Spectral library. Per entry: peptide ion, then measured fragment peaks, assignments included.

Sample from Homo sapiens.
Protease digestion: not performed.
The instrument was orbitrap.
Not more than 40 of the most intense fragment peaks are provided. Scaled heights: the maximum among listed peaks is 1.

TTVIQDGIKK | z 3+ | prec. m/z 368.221
84.045 0.34 = imm. Q-17
84.082 0.26 = imm. K-17
86.097 0.98 = imm. L/I
101.072 0.17 = imm. Q
110.072 0.06
112.076 0.11
120.082 0.13
129.103 0.67 = y1-18
130.087 0.67 = y1-17
136.076 0.18
143.118 0.09
147.113 0.15 = y1
157.098 0.21
159.077 0.08
159.113 0.07
173.129 0.48 = internal TV-28
175.107 0.46 = a2
183.113 0.16 = internal TV-18
185.093 0.18 = b2-18
185.165 0.62 = internal VI-28
201.124 0.24 = internal TV
203.103 0.28 = b2
213.160 0.11 = internal VI
218.324 0.06
240.135 0.07
242.150 0.11 = internal IQ
244.094 0.08 = internal QD
275.209 0.23 = y2
284.161 0.08 = b3-18
325.447 0.06
336.191 0.12 = y6-17^2+
347.543 0.14
414.199 0.07 = internal IQDG
445.314 0.51 = y4
450.781 0.17 = y8^2+
560.343 0.36 = y5
670.389 0.18 = y6-18
671.373 0.48 = y6-17
688.400 0.69 = y6
801.482 1.00 = y7
ID confidence: 99%

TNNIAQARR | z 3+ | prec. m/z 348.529
74.061 0.63 = a1
84.045 0.46 = imm. Q-17
86.097 0.26 = imm. L/I
101.071 0.24 = imm. Q
112.088 0.15 = imm. R-17
129.066 0.21
155.082 0.59
175.119 0.27 = y1
181.062 0.09
183.077 0.24
183.113 0.10
198.087 0.10 = b2-18
200.104 0.08 = internal AQ
200.140 0.20
216.098 0.17 = b2
216.915 0.10
245.149 0.22
276.159 0.07
301.690 0.15
306.681 0.10
311.135 0.11
364.196 0.09
405.716 0.26
413.733 0.08
414.228 0.75
428.226 0.13
454.741 0.20
513.287 0.10 = y4-17
584.322 0.12 = y5-17
601.352 0.68 = y5
699.389 0.18
714.439 0.34 = y6
716.416 1.00
794.426 0.41
811.451 0.23 = y7-17
828.478 0.85 = y7
844.474 0.49
915.511 0.14
925.495 0.48 = y8-17
942.523 0.68 = y8
ID confidence: 99%

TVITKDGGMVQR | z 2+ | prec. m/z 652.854
101.072 0.03 = imm. Q
110.073 0.04
120.081 0.04
129.103 0.42
136.076 0.04
145.098 0.05
159.113 0.04
173.093 0.10
173.129 0.61 = a2
175.119 0.19 = y1
185.092 0.07
187.108 0.05
187.145 0.03 = internal IT-28
201.124 0.68 = b2
215.139 0.12 = internal IT
216.683 0.18
229.118 0.04
230.150 0.20 = internal TK
314.208 0.11 = b3
343.237 0.03 = internal ITK
350.132 0.04
377.715 0.09 = b8-18^2+
406.223 0.07
461.254 0.04
492.268 0.03
507.697 0.03
533.292 0.03 = y4
543.326 0.16
553.293 0.05
635.279 0.17
644.317 0.04
647.333 0.53 = y6
657.367 0.03
754.418 0.03 = b8-18
762.356 1.00 = y7
811.440 0.11
890.457 0.81 = y8
974.488 0.03
991.500 1.00 = y9
1104.590 0.76 = y10
ID confidence: 99%

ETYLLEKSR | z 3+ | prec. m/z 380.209
84.042 0.08
84.081 0.05 = imm. K-17
86.097 0.40 = imm. L/I
99.045 0.03
102.056 0.07 = a1
110.072 0.03
119.049 0.02
120.081 0.02
122.082 0.04
129.103 0.07
136.076 0.70 = imm. Y
140.071 0.26
141.103 0.02
167.082 0.04
175.120 0.06 = y1
185.092 0.15
187.113 0.02 = y3-17^2+
195.627 0.02 = y3^2+
199.181 0.12 = internal LL-28
203.102 0.03 = a2
213.087 0.05 = b2-18
215.140 0.07 = internal LE-28
217.589 0.03
227.176 0.05 = internal LL
237.124 0.08 = internal TY-28
240.135 0.02
243.134 0.04 = internal LE
249.160 0.24 = internal YL-28
262.151 0.09 = y2
265.118 0.02 = internal TY
277.155 0.08 = internal YL
298.680 0.02
330.144 0.04
390.247 0.26 = y3
501.276 0.15 = y4-18
519.289 0.47 = y4
632.373 1.00 = y5
745.458 0.73 = y6
852.507 0.02
908.522 0.33 = y7
ID confidence: 99%

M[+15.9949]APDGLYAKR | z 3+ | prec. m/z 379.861
84.045 0.21
84.081 0.32 = imm. K-17
86.097 0.56 = imm. L/I
102.056 0.09
110.072 0.14
120.081 0.17
129.066 0.15
129.103 1.00
130.087 0.13
136.076 0.24 = imm. Y
147.113 0.27
175.120 0.16 = y1
191.085 0.13 = a2
197.129 0.69
215.139 0.15
216.160 0.15
239.114 0.24
242.187 0.16
275.208 0.31
310.151 0.11
319.129 0.15
330.201 0.10
362.179 0.17
373.902 0.18
374.248 0.17 = y3
388.293 0.35
460.255 0.14 = y8^2+
463.231 0.36
487.360 0.42
506.274 0.10
508.287 0.09
534.268 0.79
537.308 0.17
605.344 0.36
633.336 0.49
657.467 0.26
794.522 0.37
822.450 0.10 = y7
895.572 0.53
1073.575 0.21
ID confidence: 85%